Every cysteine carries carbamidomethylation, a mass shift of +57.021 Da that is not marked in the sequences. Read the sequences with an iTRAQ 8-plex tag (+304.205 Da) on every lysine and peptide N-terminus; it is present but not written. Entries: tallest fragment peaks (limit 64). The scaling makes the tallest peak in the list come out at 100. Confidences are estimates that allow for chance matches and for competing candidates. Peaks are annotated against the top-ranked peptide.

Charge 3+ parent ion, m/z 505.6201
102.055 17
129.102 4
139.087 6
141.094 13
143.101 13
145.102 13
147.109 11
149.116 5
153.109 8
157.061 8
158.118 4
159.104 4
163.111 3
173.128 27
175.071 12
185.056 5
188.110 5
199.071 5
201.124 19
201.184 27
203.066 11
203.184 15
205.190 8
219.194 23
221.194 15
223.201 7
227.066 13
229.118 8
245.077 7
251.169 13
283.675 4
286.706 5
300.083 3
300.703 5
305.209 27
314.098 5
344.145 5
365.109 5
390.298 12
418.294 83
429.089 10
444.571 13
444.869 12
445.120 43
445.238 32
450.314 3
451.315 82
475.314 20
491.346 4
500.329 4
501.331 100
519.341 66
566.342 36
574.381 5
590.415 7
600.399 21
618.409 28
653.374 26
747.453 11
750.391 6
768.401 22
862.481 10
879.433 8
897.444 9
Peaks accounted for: immonium E 102.06 | int(TV-CO) 173.13 | int(DS-CO) 175.07 | int(DS-H2O) 185.06 | int(TV) 201.12 | int(DS) 203.07 | int(ED-H2O) 227.07 | int(VE) 229.12 | int(ED) 245.08 | y2++ 283.68 | whole tag 305.21 | int(VED) 344.15 | a1 390.30 | b1 418.29 | y1 451.32 | a2 491.35 | b2-H2O 501.33 | b2 519.34 | y2 566.34 | a3 590.42 | b3-H2O 600.40 | b3 618.41 | y3 653.37 | b4 747.45 | y4-H2O 750.39 | y4 768.40 | b5 862.48 | y5-H2O 879.43 | y5 897.44
Best candidate: ITVEDSDK
P(correct): 99%
Modifications: only the fixed ones
Theoretical neutral mass: 1513.8449 Da
Share of listed intensity explained: 65%
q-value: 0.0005
Observed mass: 1513.838 Da
Residues whose order the peaks leave open: none

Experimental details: The sample is from Rattus rattus. Rat INS-1E insulinoma cells were treated with palmitate or thapsigargin over a time course (0, 4, 16, 24 h) in biological duplicate, each set labelled with iTRAQ 8-plex. The study maps the beta-cell proteome response to lipotoxicity and ER stress. Recorded for this sample: material: INS-1E insulinoma cells; strain: INS-1E. Proteolysis: trypsin. Mass spectrometer LTQ Orbitrap Velos, fragmentation HCD.